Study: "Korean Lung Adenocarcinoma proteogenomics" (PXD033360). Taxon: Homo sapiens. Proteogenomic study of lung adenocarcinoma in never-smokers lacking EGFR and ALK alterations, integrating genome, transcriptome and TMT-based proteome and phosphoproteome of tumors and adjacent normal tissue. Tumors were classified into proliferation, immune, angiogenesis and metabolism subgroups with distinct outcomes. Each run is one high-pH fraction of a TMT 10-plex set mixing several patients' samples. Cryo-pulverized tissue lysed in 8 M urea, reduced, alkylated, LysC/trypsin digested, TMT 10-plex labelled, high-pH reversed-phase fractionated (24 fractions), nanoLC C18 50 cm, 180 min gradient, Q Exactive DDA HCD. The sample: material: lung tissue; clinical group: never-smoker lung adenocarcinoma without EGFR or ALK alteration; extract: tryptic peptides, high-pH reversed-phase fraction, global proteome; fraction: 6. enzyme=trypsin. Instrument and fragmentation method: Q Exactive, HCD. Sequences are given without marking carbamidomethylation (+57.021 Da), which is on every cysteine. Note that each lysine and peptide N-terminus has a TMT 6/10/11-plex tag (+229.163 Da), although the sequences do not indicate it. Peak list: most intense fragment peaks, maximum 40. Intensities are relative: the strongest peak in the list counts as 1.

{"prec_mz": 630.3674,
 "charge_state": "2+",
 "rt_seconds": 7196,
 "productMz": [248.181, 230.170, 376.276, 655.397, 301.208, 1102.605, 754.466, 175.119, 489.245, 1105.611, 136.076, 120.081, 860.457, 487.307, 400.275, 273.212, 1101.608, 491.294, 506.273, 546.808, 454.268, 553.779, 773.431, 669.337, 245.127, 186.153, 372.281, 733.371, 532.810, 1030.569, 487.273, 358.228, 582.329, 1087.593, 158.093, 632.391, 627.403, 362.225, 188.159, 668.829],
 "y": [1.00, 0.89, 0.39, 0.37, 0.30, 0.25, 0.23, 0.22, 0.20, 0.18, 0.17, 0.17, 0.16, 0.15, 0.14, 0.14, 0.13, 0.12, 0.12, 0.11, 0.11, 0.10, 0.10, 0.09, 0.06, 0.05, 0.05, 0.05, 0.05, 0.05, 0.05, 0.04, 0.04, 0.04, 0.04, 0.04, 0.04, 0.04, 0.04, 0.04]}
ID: AVSPAVPFSR
P(correct): 99%
Precursor mass error: -2.7 ppm
Bonds covered: 6 of 9
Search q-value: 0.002
Protein match: Protein capicua homolog (CIC, Q96RK0)
Observed mass: 1258.720 Da
Identified fragments: 120.081 -> F immonium | 158.093 -> y1-NH3 | 175.119 -> y1 | 230.170 -> cleaved tag | 245.127 -> y2-NH3 | 273.212 -> a1 | 301.208 -> b1 | 372.281 -> a2 | 400.275 -> b2 | 487.307 -> b3 | 489.245 -> y4-NH3 | 506.273 -> y4 | 627.403 -> a5 | 655.397 -> b5 | 754.466 -> b6 | 773.431 -> y7 | 860.457 -> y8